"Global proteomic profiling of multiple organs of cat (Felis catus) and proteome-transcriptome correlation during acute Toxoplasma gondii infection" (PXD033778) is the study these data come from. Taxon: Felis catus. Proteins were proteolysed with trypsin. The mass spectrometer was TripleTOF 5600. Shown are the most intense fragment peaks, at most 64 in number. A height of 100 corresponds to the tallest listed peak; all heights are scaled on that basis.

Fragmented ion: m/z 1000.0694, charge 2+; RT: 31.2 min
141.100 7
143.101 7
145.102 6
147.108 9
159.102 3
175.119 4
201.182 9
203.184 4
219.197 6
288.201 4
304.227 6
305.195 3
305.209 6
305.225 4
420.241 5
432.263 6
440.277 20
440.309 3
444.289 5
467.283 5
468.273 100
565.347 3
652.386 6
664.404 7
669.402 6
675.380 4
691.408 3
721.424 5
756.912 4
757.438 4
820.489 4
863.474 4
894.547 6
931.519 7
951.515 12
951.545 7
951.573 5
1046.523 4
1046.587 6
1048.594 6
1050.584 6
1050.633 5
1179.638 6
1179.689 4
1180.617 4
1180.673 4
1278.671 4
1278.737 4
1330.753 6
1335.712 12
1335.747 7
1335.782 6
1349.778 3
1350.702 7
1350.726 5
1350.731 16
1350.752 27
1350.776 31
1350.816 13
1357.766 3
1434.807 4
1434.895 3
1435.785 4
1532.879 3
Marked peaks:
175.119,y1 +R
288.201,y2 +L
444.289,y4 +GV
669.402,y6 +PQ
951.545,y9 +GPQ
1179.638,y11 +EV
1278.737,y12 +V
1335.747,y13 +G
1434.807,y14 +V
468.273,b1 +(itraq8)-Y
664.404,b3 +PV
721.424,b4 +G
820.489,b5 +V
1048.594,b7 +EV
1330.753,b10 +GPQ
652.386,y6-NH3
757.438,y15-H2O(2+)
931.519,b6-H2O
440.277,a1
Candidate peptides:
#1 (itraq8)-YPVGVEVGPQPQGVLR (99%)
Mods: an iTRAQ 8-plex tag on the N-terminus; Elemental formula: C84[13C]7H147N24[15N]O25; Share of listed intensity explained: 42%; Cleavages seen: 10 of 15; Taxon: Felis catus; Order taken from the database: E6-V7, G8-Q10, P11-Q12, G13-V14